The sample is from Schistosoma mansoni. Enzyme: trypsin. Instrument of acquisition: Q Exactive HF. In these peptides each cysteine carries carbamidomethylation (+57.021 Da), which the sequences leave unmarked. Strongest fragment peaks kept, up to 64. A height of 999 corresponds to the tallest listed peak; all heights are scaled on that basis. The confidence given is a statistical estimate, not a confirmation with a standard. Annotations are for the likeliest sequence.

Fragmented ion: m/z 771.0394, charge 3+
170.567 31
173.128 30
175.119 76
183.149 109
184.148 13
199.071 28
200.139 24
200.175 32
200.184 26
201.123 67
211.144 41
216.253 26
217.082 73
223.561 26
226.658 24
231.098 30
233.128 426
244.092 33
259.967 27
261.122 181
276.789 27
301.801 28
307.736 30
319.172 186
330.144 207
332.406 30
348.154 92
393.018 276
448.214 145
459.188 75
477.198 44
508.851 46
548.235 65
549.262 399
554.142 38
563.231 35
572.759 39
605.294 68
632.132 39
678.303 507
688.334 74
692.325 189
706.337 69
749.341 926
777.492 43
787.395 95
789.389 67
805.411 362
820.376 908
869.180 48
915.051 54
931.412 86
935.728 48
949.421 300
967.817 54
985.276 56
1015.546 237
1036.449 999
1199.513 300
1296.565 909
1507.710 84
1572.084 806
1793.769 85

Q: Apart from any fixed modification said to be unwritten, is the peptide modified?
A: No.

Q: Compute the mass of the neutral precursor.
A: A neutral mass of 2310.096 Da follows from (m/z − 1.00728) × 3.

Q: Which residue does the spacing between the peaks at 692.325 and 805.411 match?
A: A difference of 113.086 is observed; it matches leucine or isoleucine (L/I), residue mass 113.084.

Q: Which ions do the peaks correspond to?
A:
- y(10)+, 1036.45
- y(7)+, 749.34
- y(12)+, 1296.57
- y(8)+, 820.38
- y(6)+, 678.30
- int PY-CO, 233.13
- y(5)+, 549.26
- b(7)+, 805.41
- y(9)+, 949.42
- y(11)+, 1199.51
- b(9)+, 1015.55
- int PYS-H2O, 330.14
- b(6)+, 692.33
- y(3)+, 319.17
- int PY, 261.12
- y(4)+, 448.21
- int LP-CO, 183.15
- b(7)-H2O+, 787.40
- int PYS, 348.15
- y(9)-H2O+, 931.41
- y(1)+, 175.12
- int SE, 217.08
- b(2)+, 201.12
- int PYSEA, 548.24
- int PYSE, 477.20
- int LP, 211.14
- int EN, 244.09
- int TE, 231.10
- a(2)+, 173.13
- int SE-H2O, 199.07

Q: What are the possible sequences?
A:
  VTFTENLPLPYSEAAETESGR 99%

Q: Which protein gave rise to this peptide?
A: Arrestin_C domain-containing protein (A0A3Q0KKE8), residues 651 to 671; number of other genes with the same peptide: 2.

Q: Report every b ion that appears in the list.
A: b2, b6, b7 and b9.

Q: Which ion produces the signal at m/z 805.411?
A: Assignment for m/z 805.411: b(7)+, i.e. the first 7 residues (VTFTENL), charge 1+.

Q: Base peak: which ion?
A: The m/z 1036.449 peak is y(10)+, meaning the last 10 residues (SEAAETESGR), charge 1+.